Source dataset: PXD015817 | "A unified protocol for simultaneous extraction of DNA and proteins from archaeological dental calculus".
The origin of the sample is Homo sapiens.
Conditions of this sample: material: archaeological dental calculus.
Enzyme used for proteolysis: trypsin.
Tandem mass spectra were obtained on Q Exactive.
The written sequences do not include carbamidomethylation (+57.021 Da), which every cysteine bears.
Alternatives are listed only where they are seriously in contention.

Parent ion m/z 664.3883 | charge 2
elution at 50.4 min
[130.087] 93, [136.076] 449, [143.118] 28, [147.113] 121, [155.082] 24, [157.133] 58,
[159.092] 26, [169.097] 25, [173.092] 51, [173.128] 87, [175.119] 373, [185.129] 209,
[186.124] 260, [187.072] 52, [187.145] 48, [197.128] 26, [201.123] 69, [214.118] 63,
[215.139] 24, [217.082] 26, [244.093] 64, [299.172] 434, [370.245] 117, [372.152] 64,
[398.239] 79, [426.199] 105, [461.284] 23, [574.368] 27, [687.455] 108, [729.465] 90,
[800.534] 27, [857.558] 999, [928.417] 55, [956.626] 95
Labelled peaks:
147.113 → y_1
956.626 → y_8
244.093 → b_2
372.152 → b_3
130.087 → y_1-NH3
Candidate sequences:
  QDQRLTVLLNK: 90%
Modifications: none
Calculated monoisotopic mass: 1326.7619 Da
Explained intensity: 10%
Cleavages seen: 3 of 10
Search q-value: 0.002
Organism: Homo sapiens
Measured neutral mass: 1326.762 Da
Residues whose order the peaks leave open: Q1-D2, R4-N10